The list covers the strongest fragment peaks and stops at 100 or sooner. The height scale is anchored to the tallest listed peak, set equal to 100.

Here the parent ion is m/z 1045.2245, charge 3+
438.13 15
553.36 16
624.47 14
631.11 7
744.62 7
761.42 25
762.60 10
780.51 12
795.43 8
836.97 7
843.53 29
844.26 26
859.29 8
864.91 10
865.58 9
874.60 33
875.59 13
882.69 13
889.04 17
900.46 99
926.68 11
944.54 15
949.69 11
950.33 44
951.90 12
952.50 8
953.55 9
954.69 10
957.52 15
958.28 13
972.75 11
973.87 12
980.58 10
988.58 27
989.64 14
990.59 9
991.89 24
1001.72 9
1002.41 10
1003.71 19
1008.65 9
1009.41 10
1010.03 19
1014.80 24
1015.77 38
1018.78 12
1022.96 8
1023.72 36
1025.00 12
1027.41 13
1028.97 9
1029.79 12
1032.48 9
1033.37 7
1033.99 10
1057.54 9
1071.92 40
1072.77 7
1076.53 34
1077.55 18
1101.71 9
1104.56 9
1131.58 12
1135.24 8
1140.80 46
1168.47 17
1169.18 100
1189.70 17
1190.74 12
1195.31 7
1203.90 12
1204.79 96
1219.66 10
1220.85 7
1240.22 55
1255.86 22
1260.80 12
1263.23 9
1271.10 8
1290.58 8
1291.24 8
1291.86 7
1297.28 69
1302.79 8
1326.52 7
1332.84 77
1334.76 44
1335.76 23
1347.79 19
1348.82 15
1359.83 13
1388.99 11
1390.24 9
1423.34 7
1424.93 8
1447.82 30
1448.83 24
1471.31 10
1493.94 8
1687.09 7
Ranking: no peptide assigned

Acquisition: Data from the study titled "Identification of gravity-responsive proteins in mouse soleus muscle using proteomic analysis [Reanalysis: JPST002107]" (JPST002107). Organism of origin: Mus musculus. Enzyme used for proteolysis: trypsin. MS/MS on LTQ Orbitrap Elite, fragmentation by CID. MS2 resolution: low (0.5 m/z tolerance).